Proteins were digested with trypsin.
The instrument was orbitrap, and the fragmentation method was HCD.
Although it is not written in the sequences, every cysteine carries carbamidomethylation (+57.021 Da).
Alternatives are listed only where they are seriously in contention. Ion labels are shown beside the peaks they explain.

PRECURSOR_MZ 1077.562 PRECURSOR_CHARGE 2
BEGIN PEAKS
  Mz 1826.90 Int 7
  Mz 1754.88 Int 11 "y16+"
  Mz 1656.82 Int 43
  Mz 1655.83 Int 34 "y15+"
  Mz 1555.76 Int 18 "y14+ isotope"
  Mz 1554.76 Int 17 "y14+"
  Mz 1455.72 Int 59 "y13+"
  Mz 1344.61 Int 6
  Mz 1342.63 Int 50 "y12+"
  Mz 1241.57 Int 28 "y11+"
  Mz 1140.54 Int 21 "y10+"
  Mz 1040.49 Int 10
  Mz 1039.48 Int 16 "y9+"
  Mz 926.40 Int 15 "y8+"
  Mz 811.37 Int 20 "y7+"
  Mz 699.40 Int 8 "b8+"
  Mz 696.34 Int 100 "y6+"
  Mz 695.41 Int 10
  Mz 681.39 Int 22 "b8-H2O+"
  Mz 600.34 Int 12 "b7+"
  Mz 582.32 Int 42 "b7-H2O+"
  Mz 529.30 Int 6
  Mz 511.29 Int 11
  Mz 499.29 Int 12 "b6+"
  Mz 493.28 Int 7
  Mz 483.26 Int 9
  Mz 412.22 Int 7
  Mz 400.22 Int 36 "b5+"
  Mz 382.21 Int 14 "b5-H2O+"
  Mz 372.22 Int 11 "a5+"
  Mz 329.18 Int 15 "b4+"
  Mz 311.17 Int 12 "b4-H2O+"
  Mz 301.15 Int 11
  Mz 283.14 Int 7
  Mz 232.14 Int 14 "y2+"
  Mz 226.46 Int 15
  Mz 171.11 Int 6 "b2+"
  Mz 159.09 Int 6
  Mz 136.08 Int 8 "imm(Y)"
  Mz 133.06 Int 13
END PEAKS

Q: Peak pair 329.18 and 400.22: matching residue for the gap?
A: The spacing comes out at 71.04. That corresponds to alanine (A), residue mass 71.04.

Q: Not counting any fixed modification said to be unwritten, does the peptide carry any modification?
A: No, none to report.

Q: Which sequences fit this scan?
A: AVSAAVTVLTTTLDDPFGYGR, high

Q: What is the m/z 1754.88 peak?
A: m/z 1754.88 is y16+: the last 16 residues (VTVLTTTLDDPFGYGR), charge 1+.

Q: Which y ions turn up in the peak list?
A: y2, y6, y7, y8, y9, y10, y11, y12, y13, y14, y15 and y16.